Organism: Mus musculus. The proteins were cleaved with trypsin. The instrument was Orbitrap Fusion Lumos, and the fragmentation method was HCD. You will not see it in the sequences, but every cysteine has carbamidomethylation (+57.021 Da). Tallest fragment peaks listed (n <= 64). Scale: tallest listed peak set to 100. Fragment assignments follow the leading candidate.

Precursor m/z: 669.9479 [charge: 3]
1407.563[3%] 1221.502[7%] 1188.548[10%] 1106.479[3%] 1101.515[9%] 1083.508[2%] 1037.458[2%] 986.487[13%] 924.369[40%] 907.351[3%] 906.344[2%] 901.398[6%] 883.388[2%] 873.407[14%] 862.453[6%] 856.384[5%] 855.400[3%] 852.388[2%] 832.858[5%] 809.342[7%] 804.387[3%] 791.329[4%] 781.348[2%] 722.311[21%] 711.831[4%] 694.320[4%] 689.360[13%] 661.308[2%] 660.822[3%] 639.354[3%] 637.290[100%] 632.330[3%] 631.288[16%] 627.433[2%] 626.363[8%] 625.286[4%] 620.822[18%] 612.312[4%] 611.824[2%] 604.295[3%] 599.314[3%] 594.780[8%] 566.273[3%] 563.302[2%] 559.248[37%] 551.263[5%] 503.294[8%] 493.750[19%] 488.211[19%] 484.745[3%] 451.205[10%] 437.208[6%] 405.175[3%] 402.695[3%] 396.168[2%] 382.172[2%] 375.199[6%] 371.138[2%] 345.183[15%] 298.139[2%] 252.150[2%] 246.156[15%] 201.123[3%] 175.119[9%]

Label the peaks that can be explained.
* 175.12 = y1 +R
* 246.16 = y2 +A
* 375.20 = y3 +E
* 503.29 = y4 +K
* 252.15 = y4++
* 632.33 = y5 +E
* 689.36 = y6 +G
* 345.18 = y6++
* 804.39 = y7 +D
* 402.70 = y7++
* 488.21 = b4
* 559.25 = b5 +A
* 722.31 = b6 +Y
* 809.34 = b7 +S
* 405.18 = b7++
* 924.37 = b8 +D
* 1037.46 = b9 +L
* 873.41 = y8-H3PO4
* 437.21 = y8-H3PO4++
* 986.49 = y9-H3PO4
* 493.75 = y9-H3PO4++
* 1101.52 = y10-H3PO4
* 551.26 = y10-H3PO4++
* 1188.55 = y11-H3PO4
* 594.78 = y11-H3PO4++
* 711.83 = y13-H3PO4++
* 791.33 = b7-H2O
* 396.17 = b7-H2O++
* 907.35 = b8-NH3
* 1106.48 = b10-H3PO4
* 1221.50 = b11-H3PO4
* 1407.56 = b13-H3PO4
* 832.86 = b15-H3PO4++
* 694.32 = a6
* 781.35 = a7
* 637.29 = prec-H3PO4+++

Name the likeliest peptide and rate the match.
RDTDAYSDLS[+79.9663]DGEKEAR
Confidence: almost certain, 99%
Close rivals: none

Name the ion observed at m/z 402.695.
You are looking at y7++ at m/z 402.695, which corresponds to the last 7 residues (DGEKEAR), charge 2+.

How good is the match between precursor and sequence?
Using the theoretical m/z of 669.9479, one obtains an error of 0.0 ppm.

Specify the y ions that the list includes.
y1, y2, y3, y4, y5, y6 and y7.